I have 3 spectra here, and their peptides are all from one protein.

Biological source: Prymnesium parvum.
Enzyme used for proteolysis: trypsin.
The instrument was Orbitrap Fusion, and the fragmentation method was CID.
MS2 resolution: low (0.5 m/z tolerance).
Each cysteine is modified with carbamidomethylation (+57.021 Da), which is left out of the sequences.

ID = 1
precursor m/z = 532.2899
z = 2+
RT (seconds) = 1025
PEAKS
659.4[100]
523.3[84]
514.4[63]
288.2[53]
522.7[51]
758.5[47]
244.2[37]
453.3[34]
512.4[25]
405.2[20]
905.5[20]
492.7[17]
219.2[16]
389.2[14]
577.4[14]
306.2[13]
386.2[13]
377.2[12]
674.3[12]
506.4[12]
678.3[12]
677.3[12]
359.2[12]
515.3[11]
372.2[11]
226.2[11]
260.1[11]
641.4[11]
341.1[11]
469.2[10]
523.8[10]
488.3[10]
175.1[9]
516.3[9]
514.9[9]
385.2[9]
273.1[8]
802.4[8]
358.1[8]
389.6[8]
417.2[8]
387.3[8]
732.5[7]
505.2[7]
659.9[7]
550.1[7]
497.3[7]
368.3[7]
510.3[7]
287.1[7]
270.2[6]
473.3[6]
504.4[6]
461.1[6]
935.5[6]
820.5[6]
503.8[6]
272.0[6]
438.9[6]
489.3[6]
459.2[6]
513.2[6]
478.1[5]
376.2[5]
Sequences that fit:
* GTFVEGTKPK - very strong, 99%
Fragment assignments:
659.4  y6
523.3  precursor-H2O++
288.2  b3-H2O
758.5  y7
244.2  y2
453.3  y8++
405.2  b4
905.5  y8
306.2  b3
377.2  a4
674.3  b7-H2O
372.2  y3
226.2  y2-H2O
641.4  y6-H2O
802.4  b8-H2O
473.3  y4
820.5  b8
503.8  y9++

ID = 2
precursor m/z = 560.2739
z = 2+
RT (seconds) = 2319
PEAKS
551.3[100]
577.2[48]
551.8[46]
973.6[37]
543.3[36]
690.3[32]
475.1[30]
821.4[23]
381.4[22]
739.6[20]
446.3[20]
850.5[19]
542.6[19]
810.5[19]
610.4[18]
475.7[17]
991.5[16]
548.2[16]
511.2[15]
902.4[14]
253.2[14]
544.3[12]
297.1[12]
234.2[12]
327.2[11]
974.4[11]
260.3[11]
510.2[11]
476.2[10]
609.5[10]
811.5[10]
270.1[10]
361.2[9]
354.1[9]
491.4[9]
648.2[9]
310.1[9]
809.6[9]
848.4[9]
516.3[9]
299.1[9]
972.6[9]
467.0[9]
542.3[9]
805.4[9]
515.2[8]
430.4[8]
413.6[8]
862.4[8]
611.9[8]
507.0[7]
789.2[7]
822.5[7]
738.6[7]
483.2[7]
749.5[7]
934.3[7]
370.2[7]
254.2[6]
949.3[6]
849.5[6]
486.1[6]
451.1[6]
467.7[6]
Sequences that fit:
* VAQMITDEGR - very strong, 99%
Fragment assignments:
551.3  precursor-H2O++
577.2  y5
543.3  b5
690.3  y6
821.4  y7
544.3  b5 13C
476.2  y4
361.2  y3
299.1  b3
822.5  y7 13C

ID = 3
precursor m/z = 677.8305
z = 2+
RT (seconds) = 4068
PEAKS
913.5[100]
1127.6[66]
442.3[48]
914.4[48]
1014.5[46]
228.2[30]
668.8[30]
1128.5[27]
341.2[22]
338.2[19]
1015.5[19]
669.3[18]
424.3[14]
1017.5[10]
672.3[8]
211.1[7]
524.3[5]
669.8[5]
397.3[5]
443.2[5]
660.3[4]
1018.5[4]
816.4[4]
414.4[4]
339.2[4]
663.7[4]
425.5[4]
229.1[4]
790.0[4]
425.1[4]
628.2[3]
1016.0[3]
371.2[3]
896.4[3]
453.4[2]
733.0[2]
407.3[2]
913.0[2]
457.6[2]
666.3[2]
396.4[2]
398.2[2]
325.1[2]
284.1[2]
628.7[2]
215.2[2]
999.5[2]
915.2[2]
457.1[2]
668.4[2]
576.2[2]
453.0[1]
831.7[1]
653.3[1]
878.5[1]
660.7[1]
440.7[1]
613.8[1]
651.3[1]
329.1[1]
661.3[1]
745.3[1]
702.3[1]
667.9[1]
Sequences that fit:
* VQLTPYEADYR - very strong, 99%
Fragment assignments:
913.5  y7
1127.6  y9
442.3  b4
914.4  y7 13C
1014.5  y8
228.2  b2
668.8  precursor-H2O++
1128.5  y9 13C
341.2  b3
338.2  y2
1015.5  y8 13C
424.3  b4-H2O
1017.5  b9
211.1  b2-NH3
524.3  y4
443.2  b4 13C
1018.5  b9 13C
816.4  y6
414.4  a4
896.4  y7-NH3
453.4  y3

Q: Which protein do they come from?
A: Kinesin motor domain-containing protein (AB1Y20_009661, A0AB34K2N5).